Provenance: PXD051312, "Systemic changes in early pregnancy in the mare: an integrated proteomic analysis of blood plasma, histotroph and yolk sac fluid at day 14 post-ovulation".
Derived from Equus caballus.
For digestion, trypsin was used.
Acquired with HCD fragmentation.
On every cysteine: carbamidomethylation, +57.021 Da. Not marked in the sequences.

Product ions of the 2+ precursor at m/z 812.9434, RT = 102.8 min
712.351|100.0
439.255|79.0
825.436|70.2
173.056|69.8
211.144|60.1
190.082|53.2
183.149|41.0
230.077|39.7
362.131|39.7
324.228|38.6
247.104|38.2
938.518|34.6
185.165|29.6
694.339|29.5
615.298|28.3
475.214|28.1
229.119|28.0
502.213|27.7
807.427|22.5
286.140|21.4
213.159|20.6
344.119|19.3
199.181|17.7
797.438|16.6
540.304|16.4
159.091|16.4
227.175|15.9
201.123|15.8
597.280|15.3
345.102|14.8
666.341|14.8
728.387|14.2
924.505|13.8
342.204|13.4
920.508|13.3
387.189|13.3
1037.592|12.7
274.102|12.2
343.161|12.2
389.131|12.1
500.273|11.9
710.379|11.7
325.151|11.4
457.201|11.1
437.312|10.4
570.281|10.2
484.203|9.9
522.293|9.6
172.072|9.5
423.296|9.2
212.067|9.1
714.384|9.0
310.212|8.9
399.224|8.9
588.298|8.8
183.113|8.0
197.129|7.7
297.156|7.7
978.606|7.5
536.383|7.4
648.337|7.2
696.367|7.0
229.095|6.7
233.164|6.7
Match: LVPLLDTGDIIIDGGN
Probability: 0.99
Formula: C72H121N17O25
Theoretical neutral mass: 1623.8720 Da
Error: +0.2 ppm
Intensity explained: 48%
From protein: 6-phosphogluconate dehydrogenase, decarboxylating (PGD, A0A9L0TPP8)
Taxon: Equus caballus
Termini: one end was not made by the enzyme
Ions assigned: y2-18 at 172.072, y2-17 at 173.056, a2 at 185.165, y2 at 190.082, b2 at 213.159, y3-18 at 229.095, y3-17 at 230.077, y3 at 247.104, int DTG at 274.102, int GDI at 286.140, b3 at 310.212, int PLL at 324.228, int LLD at 342.204, int IDGG at 343.161, y4-18 at 344.119, y4-17 at 345.102, y4 at 362.131, int LDTG at 387.189, int DTGD at 389.131, int GDII at 399.224, b4 at 423.296, int PLLD at 439.255, y5-18 at 457.201, y5 at 475.214, b5 at 536.383, int PLLDT at 540.304, y6 at 588.298, b9 at 924.505, b10 at 1037.592